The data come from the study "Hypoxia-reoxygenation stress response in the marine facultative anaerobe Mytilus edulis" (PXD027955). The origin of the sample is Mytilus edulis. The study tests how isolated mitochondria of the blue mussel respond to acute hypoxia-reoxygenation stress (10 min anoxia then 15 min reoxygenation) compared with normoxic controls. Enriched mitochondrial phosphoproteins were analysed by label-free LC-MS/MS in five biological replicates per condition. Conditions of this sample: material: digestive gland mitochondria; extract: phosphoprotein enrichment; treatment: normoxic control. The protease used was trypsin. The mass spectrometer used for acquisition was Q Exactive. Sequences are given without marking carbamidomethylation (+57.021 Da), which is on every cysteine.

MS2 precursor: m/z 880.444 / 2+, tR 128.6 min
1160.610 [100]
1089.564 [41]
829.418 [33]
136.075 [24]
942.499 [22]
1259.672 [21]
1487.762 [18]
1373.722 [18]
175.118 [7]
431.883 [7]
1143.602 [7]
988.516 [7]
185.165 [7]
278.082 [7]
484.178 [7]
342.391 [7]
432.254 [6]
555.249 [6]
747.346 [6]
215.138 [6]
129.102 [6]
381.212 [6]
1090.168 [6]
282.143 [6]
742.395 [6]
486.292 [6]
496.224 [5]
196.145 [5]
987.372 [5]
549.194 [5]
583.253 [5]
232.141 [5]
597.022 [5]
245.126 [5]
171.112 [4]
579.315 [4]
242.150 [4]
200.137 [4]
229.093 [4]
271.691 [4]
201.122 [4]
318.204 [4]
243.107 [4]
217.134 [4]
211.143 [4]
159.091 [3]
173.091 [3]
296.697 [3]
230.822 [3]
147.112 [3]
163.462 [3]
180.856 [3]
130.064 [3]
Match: SGQNNVAFLSYFSLGR
ID confidence: near certain, 99%
Modified residues: none | Molecular formula: C79H118N22O24 | Theoretical neutral mass: 1758.8689 Da | Backbone bonds with an ion: 12 of 15 | Order not shown by the fragments: S1-Q3, S13-L14
Annotated peaks:
- 136.08: immonium Y
- 171.11: internal VA
- 175.12: y1
- 201.12: internal LS
- 229.09: internal NN
- 232.14: y2
- 243.11: internal QN
- 245.13: a3
- 432.25: y4
- 484.18: b5-17
- 579.32: y5
- 583.25: b6-17
- 742.40: y6
- 829.42: y7
- 942.50: y8
- 1089.56: y9
- 1143.60: y10-17
- 1160.61: y10
- 1259.67: y11
- 1373.72: y12
- 1487.76: y13